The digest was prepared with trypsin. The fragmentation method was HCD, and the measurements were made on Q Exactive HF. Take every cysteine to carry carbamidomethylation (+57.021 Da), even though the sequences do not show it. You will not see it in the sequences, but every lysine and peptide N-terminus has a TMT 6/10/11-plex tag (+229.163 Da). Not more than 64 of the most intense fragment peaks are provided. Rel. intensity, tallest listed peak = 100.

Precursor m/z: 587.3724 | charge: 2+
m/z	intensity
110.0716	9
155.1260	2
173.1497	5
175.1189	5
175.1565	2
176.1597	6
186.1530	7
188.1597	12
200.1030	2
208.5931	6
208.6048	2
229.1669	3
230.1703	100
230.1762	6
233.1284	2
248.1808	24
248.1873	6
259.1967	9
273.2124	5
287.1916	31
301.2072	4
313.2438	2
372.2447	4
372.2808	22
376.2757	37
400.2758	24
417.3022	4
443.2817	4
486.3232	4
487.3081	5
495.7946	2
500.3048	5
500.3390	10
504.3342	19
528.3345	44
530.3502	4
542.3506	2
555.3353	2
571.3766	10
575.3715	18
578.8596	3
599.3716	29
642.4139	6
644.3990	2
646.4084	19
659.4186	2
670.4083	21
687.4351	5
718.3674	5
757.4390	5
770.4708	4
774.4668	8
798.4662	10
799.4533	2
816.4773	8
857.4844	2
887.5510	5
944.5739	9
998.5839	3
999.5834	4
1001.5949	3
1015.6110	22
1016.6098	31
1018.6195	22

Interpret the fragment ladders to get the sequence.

Taking the precursor at m/z 587.3724 with its charge of 2+, we get a neutral mass of 1172.730 Da.

y series | from C-terminus | start H2O + H+ (19.018):
y1 376.2757: +357.2579 = K(+229.16)
y2 504.3342: +128.0585 = Q
y3 575.3715: +71.0373 = A
y4 646.4084: +71.0369 = A
y5 774.4668: +128.0584 = Q
y6 887.5510: +113.0842 = L/I
Final y -> MH+: 286.19 = G with the terminal +229.16

From a start of one proton (1.007), the b ions read from the N-terminal end:
b1 287.1916: +286.1843 = G with the terminal +229.16
b2 400.2758: +113.0842 = L/I
b3 528.3345: +128.0587 = Q
b4 599.3716: +71.0371 = A
b5 670.4083: +71.0367 = A
b6 798.4662: +128.0579 = Q
The whole peptide (MH+ - H2O) lies 357.26 above the last b ion, matching K(+229.16)

The match is the peptide GLQAAQK. Its calculated mass is 1172.728 Da. These steps cannot tell L from I.

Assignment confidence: very high, 99%
Matched peaks: 376.2757 -> y1 +K | 504.3342 -> y2 +Q | 575.3715 -> y3 +A | 646.4084 -> y4 +A | 774.4668 -> y5 +Q | 887.5510 -> y6 +L | 287.1916 -> b1 +G | 400.2758 -> b2 +L | 528.3345 -> b3 +Q | 599.3716 -> b4 +A | 670.4083 -> b5 +A | 798.4662 -> b6 +Q | 486.3232 -> y2-18 | 487.3081 -> y2-17 | 757.4390 -> y5-17 | 259.1967 -> a1 | 372.2808 -> a2 | 500.3390 -> a3 | 571.3766 -> a4 | 642.4139 -> a5 | 770.4708 -> a6 | 578.8596 -> parent-17(2+) | 200.1030 -> int. QA | 230.1703 -> cleaved tag